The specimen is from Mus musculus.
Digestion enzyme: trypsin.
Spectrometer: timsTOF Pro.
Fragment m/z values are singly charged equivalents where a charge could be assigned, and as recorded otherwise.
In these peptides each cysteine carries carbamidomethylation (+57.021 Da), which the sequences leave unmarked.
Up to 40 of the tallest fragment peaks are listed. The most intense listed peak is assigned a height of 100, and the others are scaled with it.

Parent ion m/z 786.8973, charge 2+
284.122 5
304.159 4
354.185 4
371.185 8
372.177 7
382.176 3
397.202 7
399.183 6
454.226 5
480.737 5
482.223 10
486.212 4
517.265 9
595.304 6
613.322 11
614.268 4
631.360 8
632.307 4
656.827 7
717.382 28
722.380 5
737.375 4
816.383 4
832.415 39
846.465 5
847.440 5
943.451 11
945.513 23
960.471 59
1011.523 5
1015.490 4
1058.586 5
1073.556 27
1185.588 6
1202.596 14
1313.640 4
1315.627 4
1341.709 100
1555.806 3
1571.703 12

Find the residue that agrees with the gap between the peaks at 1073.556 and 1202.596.
Subtraction gives 129.040, which matches the residue mass of glutamate (E) (129.043).

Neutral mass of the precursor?
It comes to 1571.780 Da, via (m/z − 1.00728) × 2.

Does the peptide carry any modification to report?
The answer is no.

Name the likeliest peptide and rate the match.
#1 ELQELQDSLNVER - 99%

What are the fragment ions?
y2 304.159
b3 371.185
y8^2+ 480.737
b4-H2O 482.223
y4 517.265
b5-H2O 595.304
b5 613.322
y11-H2O^2+ 656.827
y6 717.382
y12^2+ 722.380
y7 832.415
b8 943.451
y8 960.471
y9 1073.556
y10-NH3 1185.588
y10 1202.596
y11-NH3 1313.640

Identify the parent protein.
Nucleoprotein TPR (Tpr, F6ZDS4), residues 1308 to 1320.